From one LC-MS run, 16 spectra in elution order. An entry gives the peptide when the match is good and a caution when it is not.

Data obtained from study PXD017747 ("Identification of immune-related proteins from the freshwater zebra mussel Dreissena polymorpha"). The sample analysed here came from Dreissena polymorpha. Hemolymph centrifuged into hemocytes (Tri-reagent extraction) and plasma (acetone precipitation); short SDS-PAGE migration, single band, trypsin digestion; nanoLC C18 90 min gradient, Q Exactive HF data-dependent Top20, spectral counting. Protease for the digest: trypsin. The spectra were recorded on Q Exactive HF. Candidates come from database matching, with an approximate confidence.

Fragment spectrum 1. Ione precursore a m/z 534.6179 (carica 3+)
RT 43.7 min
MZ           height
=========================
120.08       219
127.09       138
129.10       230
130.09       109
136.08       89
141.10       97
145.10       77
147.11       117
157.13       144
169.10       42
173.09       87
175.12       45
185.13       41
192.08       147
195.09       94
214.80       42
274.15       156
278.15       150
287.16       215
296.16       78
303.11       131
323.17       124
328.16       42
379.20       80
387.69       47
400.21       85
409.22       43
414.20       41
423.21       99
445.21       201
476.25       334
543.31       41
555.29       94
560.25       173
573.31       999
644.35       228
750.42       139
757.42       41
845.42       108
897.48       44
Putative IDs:
- (carb)-MQKEITALAPPTMK (likely, 75%)
- MQK(carb)EITALAPPTMK (long shot, 10%)
Too few site-determining ions to place the modification firmly.
Measured neutral mass: 1600.832 Da
Peak identities under the best match:
147.11: y1+
278.15: y2+
379.20: y3+
476.25: y4+
573.31: y5+
287.16: y5++
644.35: y6+
757.42: y7+
303.11: b2+
560.25: b4+
387.69: b6++
845.42: b7+
423.21: b7++
129.10: y1-H2O+
130.09: y1-NH3+
555.29: y5-H2O+
328.16: b5-H2O++
414.20: b7-H2O++
141.10: int(AP-CO)
145.10: int(TA-CO)
157.13: int(AL-CO)
169.10: int(AP)
173.09: int(TA)
185.13: int(AL)
296.16: int(PPT)

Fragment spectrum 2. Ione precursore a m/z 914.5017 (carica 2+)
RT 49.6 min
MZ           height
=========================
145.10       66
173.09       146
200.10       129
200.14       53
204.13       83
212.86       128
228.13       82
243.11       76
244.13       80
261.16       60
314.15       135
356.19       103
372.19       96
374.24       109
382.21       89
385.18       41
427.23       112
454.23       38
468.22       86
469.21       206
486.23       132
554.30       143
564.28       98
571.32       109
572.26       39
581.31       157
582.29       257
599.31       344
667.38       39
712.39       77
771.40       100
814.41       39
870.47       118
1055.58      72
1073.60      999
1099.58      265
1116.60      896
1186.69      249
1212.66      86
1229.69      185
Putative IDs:
- TAAQNIIPSSTGAAK(carb)AVGK (toss-up, 40%)
Measured neutral mass: 1826.989 Da
Peak identities:
204.13: y2+
374.24: y4+
1116.60: y12+
1229.69: y13+
173.09: b2+
244.13: b3+
372.19: b4+
486.23: b5+
599.31: b6+
712.39: b7+
1099.58: y12-NH3+
1212.66: y13-NH3+
468.22: b5-H2O+
469.21: b5-NH3+
581.31: b6-H2O+
582.29: b6-NH3+
145.10: a2+
571.32: a6+
200.10: int(AQ)
200.14: int(NI-CO)
228.13: int(NI)
243.11: int(QN)
314.15: int(AQN)
356.19: int(QNI)
385.18: int(AAQN)
427.23: int(AQNI)

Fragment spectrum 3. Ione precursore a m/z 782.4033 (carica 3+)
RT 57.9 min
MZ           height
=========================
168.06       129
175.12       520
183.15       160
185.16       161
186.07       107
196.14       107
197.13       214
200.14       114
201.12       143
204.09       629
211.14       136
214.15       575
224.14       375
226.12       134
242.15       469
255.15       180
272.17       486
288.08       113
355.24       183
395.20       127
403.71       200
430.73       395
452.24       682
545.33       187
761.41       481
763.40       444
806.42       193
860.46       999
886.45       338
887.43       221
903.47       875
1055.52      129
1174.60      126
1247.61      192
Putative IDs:
- QLIVGVNKMDNTEPPFSEK(carb)R (long shot, 30%)
Measured neutral mass: 2344.188 Da
Peak identities:
175.12: y1+
806.42: y6+
403.71: y6++
903.47: y7+
452.24: y7++
242.15: b2+
355.24: b3+
395.20: y6-NH3++
224.14: b2-H2O+
214.15: a2+

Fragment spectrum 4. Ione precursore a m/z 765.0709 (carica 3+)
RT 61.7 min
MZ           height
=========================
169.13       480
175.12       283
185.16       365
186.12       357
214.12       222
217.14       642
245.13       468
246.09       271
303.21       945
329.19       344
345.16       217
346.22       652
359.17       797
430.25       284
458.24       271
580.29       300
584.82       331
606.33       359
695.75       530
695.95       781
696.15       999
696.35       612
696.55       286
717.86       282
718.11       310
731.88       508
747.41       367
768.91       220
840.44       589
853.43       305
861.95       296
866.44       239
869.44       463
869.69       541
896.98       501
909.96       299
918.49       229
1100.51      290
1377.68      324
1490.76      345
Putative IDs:
- IMNVIGEPIDERGPIPTDK(carb)R (long shot, 35%)
Measured neutral mass: 2292.191 Da
Peak identities:
175.12: y1+
346.22: y2+
606.33: y10++
768.91: y13++
861.95: y15++
918.49: y16++
245.13: b2+
359.17: b3+
458.24: b4+
329.19: y2-NH3+
853.43: y15-NH3++
909.96: y16-NH3++
217.14: a2+
430.25: a4+
345.16: int(MNV)

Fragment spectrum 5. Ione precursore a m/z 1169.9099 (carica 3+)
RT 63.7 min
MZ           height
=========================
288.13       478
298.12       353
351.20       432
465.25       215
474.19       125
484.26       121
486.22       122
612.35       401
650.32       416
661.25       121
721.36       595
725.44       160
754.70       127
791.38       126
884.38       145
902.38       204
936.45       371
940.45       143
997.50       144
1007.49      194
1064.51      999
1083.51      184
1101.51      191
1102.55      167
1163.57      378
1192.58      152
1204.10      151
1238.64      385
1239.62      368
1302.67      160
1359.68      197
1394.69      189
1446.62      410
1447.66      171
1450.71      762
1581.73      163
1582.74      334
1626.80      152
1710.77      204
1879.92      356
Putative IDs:
- EWTDEQLKAGQNIIGLQMGSNKGASQAGQNFGK picked at isotope +2 (very likely, 90%)
Calculated monoisotopic mass: 3504.7056 Da | From protein: Transgelin (DPMN_050046, A0A9D4CG07) | Measured neutral mass: 3506.708 Da (M+2 peak)
Peak identities:
351.20: y3+
465.25: y4+
650.32: y6+
721.36: y7+
936.45: y9+
1007.49: y10+
1064.51: y11+
1450.71: y15+
1581.73: y16+
791.38: y16++
1879.92: y19+
940.45: y19++
1238.64: y25++
1302.67: y26++
661.25: b5+
902.38: b7+
1101.51: b9+
1626.80: b14+
298.12: b2-H2O+
884.38: b7-H2O+
1083.51: b9-H2O+
288.13: a2+
1163.57: prec-NH3+++
486.22: int(DEQL)
1582.74: y16+ iso1

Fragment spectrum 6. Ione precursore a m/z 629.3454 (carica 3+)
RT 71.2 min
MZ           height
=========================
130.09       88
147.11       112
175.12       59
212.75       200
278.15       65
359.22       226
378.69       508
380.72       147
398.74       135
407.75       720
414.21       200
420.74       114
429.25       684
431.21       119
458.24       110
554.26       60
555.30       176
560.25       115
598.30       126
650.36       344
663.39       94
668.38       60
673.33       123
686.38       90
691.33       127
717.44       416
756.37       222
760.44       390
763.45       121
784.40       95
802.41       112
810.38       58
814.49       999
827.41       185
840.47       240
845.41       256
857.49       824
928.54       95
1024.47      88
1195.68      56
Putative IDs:
- APIRPDIVSFVHFEMK (very likely, 85%)
Calculated monoisotopic mass: 1884.9920 Da | From protein: Large ribosomal subunit protein uL4 C-terminal domain-containing protein (DPMN_106586, A0A9D4QJX5) | Measured neutral mass: 1885.014 Da
Peak identities:
147.11: y1+
278.15: y2+
554.26: y4+
691.33: y5+
650.36: b6+
763.45: b7+
1195.68: b11+
130.09: y1-NH3+

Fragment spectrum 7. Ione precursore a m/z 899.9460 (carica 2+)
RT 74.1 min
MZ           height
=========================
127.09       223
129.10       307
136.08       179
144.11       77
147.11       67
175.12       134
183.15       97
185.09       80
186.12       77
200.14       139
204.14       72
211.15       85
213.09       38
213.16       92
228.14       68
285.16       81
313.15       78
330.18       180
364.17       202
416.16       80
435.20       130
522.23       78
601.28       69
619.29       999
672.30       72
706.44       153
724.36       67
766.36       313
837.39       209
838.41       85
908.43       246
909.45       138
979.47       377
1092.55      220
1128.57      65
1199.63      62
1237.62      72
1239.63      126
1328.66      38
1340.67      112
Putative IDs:
- TGK(carb)ETFLAAAFPSAC(cam)GK (very likely, 90%)
Calculated monoisotopic mass: 1797.8720 Da | From protein: phosphoenolpyruvate carboxykinase (GTP) (DPMN_174514, A0A9D4E6I1) | Measured neutral mass: 1797.877 Da
Peak identities:
147.11: y1+
204.14: y2+
364.17: y3+
435.20: y4+
522.23: y5+
619.29: y6+
766.36: y7+
837.39: y8+
908.43: y9+
979.47: y10+
1092.55: y11+
1239.63: y12+
1340.67: y13+
330.18: b3+
129.10: y1-H2O+
186.12: y2-H2O+
601.28: y6-H2O+
313.15: b3-NH3+
185.09: int(PS)
416.16: int(PSAC(cam))

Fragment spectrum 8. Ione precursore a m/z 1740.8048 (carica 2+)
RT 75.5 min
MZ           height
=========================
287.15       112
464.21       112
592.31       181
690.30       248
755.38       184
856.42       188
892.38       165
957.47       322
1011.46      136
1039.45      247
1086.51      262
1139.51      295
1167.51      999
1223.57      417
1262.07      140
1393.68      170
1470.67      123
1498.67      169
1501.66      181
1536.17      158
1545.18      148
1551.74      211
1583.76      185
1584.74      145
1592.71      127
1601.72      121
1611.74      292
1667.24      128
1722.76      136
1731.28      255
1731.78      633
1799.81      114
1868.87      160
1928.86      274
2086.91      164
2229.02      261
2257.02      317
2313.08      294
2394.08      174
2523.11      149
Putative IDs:
- FRC(cam)PEAMFQPSFLGMESAGIHETTYNSIMK picked at isotope +1 (near certain, 99%)
Calculated monoisotopic mass: 3478.5818 Da | Measured neutral mass: 3479.595 Da (M+1 peak)
Peak identities:
592.31: y5+
755.38: y6+
856.42: y7+
957.47: y8+
1086.51: y9+
1223.57: y10+
1393.68: y12+
1551.74: y14+
1868.87: y17+
2313.08: y21+
464.21: b3+
690.30: b5+
892.38: b7+
1039.45: b8+
1167.51: b9+
1498.67: b12+
1611.74: b13+
1799.81: b15+
1928.86: b16+
2086.91: b18+
2257.02: b20+
2394.08: b21+
2523.11: b22+
1262.07: b22++
1501.66: b26++
1545.18: b27++
1601.72: b28++
1667.24: b29++
287.15: b2-NH3+
1536.17: b27-H2O++
1592.71: b28-H2O++
1011.46: a8+
1139.51: a9+
1470.67: a12+
2229.02: a20+
1731.28: prec-H2O++
1731.78: prec-NH3++

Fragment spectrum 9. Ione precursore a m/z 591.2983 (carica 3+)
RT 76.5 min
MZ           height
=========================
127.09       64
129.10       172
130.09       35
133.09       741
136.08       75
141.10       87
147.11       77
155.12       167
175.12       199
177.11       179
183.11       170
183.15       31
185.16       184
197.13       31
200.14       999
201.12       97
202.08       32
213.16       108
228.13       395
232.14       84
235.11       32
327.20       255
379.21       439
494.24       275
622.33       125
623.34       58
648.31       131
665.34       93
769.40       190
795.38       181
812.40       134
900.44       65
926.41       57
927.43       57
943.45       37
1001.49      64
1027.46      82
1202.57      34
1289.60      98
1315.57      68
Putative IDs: unknown
Measured neutral mass: 1770.873 Da

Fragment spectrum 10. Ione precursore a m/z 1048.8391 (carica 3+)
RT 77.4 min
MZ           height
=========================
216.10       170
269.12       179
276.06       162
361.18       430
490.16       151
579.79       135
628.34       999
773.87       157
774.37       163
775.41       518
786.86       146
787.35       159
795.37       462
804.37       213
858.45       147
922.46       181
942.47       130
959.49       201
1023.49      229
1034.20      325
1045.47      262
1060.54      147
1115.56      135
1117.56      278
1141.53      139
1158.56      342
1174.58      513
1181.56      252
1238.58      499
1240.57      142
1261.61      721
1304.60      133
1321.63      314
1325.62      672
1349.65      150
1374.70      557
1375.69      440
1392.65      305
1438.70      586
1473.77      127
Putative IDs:
- C(cam)DVDIRK(carb)DLYANTVLSGGTTM(ox)FPGIADR (very likely, 90%)
Calculated monoisotopic mass: 3143.5016 Da | Measured neutral mass: 3143.495 Da
Peak identities:
361.18: y3+
628.34: y6+
775.41: y7+
922.46: y8+
1023.49: y9+
1181.56: y11+
1238.58: y12+
1325.62: y13+
1438.70: y14+
276.06: b2+
490.16: b4+
1045.47: b8+
1158.56: b9+
579.79: b9++
1321.63: b10+
1392.65: b11+
804.37: b13++
858.45: y8-CH4SO+
959.49: y9-CH4SO+
1060.54: y10-CH4SO+
1117.56: y11-CH4SO+
1174.58: y12-CH4SO+
1261.61: y13-CH4SO+
1374.70: y14-CH4SO+
1473.77: y15-CH4SO+
1141.53: b9-NH3+
1304.60: b10-NH3+
795.37: b13-H2O++
216.10: int(NT)

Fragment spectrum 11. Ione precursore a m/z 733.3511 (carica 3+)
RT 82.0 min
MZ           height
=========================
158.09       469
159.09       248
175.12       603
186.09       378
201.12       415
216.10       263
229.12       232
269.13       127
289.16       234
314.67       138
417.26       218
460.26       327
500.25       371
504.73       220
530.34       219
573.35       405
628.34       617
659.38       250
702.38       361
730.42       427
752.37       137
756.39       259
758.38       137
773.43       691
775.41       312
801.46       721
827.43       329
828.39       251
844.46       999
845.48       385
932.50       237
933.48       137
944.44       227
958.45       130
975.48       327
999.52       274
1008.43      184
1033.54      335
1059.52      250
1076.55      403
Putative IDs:
- NATNVEQAFM(ox)TMAAEIK(carb)NR (very likely, 90%)
Calculated monoisotopic mass: 2197.0256 Da | From protein: Uncharacterized protein (DPMN_097179, A0A9D4LA33) | Measured neutral mass: 2197.031 Da
Peak identities:
175.12: y1+
289.16: y2+
460.26: y3+
573.35: y4+
702.38: y5+
773.43: y6+
844.46: y7+
1076.55: y9+
186.09: b2+
500.25: b5+
828.39: b8+
756.39: y6-NH3+
827.43: y7-NH3+
1059.52: y9-NH3+
269.13: b3-H2O+
158.09: a2+
201.12: int(VE-CO)
216.10: int(TN)
229.12: int(VE)

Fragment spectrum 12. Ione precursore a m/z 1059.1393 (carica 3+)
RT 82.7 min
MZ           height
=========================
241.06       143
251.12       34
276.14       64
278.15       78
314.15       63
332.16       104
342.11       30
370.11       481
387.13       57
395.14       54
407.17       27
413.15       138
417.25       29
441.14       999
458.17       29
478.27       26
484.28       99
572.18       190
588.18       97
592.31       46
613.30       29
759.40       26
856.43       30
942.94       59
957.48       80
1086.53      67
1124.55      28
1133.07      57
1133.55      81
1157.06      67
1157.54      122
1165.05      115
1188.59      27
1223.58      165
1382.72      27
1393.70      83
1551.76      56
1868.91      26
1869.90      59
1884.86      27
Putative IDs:
- C(pyrocam)PEAMFQPSFLGM(ox)ESAGIHETTYNSIMK (likely, 75%)
Measured neutral mass: 3174.396 Da
Peak identities:
278.15: y2+
478.27: y4+
592.31: y5+
856.43: y7+
957.48: y8+
1086.53: y9+
1223.58: y10+
1393.70: y12+
1551.76: y14+
1884.86: y17+
942.94: y17++
1165.05: y21++
241.06: b2+
370.11: b3+
441.14: b4+
572.18: b5+
342.11: a3+
413.15: a4+
276.14: int(FQ)
407.17: int(MFQ)

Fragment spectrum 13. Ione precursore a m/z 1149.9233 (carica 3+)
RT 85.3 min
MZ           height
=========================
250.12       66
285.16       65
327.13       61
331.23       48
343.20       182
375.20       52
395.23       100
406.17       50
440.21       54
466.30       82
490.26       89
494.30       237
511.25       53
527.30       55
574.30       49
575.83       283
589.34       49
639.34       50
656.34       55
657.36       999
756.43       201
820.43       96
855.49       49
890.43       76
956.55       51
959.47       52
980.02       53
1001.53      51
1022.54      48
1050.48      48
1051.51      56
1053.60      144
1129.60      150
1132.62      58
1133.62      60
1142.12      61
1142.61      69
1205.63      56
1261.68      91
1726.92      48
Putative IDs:
- QIQFVDWC(cam)PTGFKIGIN(deam)YQPPTVVPGGDLAK picked at isotope +1 (toss-up, 55%)
- QIQFVDWC(cam)PTGFKIGINYQPPTVVPGGDLAK picked at isotope +2 (long shot, 10%)
- QIQFVDWC(cam)PTGFKIGINYQ(deam)PPTVVPGGDLAK picked at isotope +1 (long shot, 10%)
- QIQ(deam)FVDWC(cam)PTGFKIGINYQPPTVVPGGDLAK picked at isotope +1 (long shot, 5%)
Either deamidation, or the instrument picked a heavier isotope.
From protein: Tubulin alpha chain (DPMN_057971, A0A9D4HCW2) | Measured neutral mass: 3446.748 Da (M+1 peak)
Peak identities under the best match:
331.23: y3+
657.36: y7+
756.43: y8+
855.49: y9+
956.55: y10+
1053.60: y11+
527.30: y11++
575.83: y12++
1726.92: y17+
639.34: y7-H2O+
1133.62: y12-NH3+
1261.68: y13-NH3+
327.13: int(PGGD)
375.20: int(QFV)
395.23: int(PPTV)
440.21: int(PGGDL)
494.30: int(PPTVV)
511.25: int(PGGDLA)

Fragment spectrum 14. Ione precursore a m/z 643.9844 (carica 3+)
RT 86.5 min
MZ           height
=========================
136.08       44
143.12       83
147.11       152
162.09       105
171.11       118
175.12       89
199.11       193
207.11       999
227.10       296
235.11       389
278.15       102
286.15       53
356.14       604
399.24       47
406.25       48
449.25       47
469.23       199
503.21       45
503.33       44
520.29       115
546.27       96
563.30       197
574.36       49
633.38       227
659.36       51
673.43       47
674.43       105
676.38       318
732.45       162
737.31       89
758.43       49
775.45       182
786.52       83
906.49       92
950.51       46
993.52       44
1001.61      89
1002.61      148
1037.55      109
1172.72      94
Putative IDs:
- SFFPEEISSMVLNK(carb)MK (very likely, 90%)
Calculated monoisotopic mass: 1928.9376 Da | From protein: Heat shock protein 70 (DPMN_076441, A0A9D3YM93) | Measured neutral mass: 1928.931 Da
Peak identities:
147.11: y1+
278.15: y2+
449.25: y3+
563.30: y4+
676.38: y5+
775.45: y6+
906.49: y7+
993.52: y8+
235.11: b2+
737.31: b6+
546.27: y4-NH3+
659.36: y5-NH3+
758.43: y6-NH3+
207.11: a2+
199.11: int(PE-CO)
227.10: int(PE)
286.15: int(NK(carb))
356.14: int(PEE)
399.24: int(LNK(carb))
469.23: int(PEEI)

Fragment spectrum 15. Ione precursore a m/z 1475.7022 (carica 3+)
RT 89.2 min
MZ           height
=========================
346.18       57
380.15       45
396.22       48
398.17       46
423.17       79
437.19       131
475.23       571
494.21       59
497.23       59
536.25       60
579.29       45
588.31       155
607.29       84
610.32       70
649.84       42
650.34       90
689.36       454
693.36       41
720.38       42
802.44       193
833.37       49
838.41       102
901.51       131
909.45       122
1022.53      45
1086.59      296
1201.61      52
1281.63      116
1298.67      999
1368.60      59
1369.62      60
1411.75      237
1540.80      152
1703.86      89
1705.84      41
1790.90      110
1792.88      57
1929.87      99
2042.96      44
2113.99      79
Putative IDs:
- LC(cam)YVALDFDQEM(ox)QIASTSSSLEKSYELPDGQVITIGNER picked at isotope +2 (very likely, 90%)
Calculated monoisotopic mass: 4422.0883 Da | Measured neutral mass: 4424.085 Da (M+2 peak)
Peak identities:
475.23: y4+
588.31: y5+
689.36: y6+
802.44: y7+
901.51: y8+
1086.59: y10+
1201.61: y11+
1298.67: y12+
649.84: y12++
1411.75: y13+
1540.80: y14+
1703.86: y15+
1790.90: y16+
437.19: b3+
536.25: b4+
607.29: b5+
720.38: b6+
579.29: a5+
398.17: int(PDGQ)
423.17: int(C(cam)YV)
494.21: int(C(cam)YVA)
497.23: int(PDGQV)
610.32: int(PDGQVI)
650.34: y12++ iso1

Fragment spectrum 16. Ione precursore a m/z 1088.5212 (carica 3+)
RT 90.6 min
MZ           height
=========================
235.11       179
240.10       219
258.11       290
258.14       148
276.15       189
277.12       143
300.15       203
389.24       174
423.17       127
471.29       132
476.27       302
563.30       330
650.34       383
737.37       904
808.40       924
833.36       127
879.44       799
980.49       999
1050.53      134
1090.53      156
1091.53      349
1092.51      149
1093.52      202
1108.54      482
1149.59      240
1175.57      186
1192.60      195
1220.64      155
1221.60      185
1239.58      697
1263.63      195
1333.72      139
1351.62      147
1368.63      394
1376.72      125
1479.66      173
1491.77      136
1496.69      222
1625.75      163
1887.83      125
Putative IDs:
- DIKEK(carb)LC(cam)YVALDFEQEMQTAASSSSLEK (toss-up, 50%)
- DIK(carb)EKLC(cam)YVALDFEQEMQTAASSSSLEK (toss-up, 40%)
Too few site-determining ions to place the modification firmly.
Measured neutral mass: 3262.542 Da
Peak identities under the best match:
276.15: y2+
389.24: y3+
476.27: y4+
563.30: y5+
650.34: y6+
737.37: y7+
808.40: y8+
879.44: y9+
980.49: y10+
1108.54: y11+
1239.58: y12+
1368.63: y13+
1496.69: y14+
1625.75: y15+
1887.83: y17+
1093.52: b8+
1192.60: b9+
1263.63: b10+
1376.72: b11+
258.14: y2-H2O+
1090.53: y11-H2O+
1091.53: y11-NH3+
1479.66: y14-NH3+
1175.57: b9-NH3+
240.10: int(EQ-H2O)
258.11: int(EQ)
277.12: int(FE)
300.15: int(ALD)
423.17: int(C(cam)YV)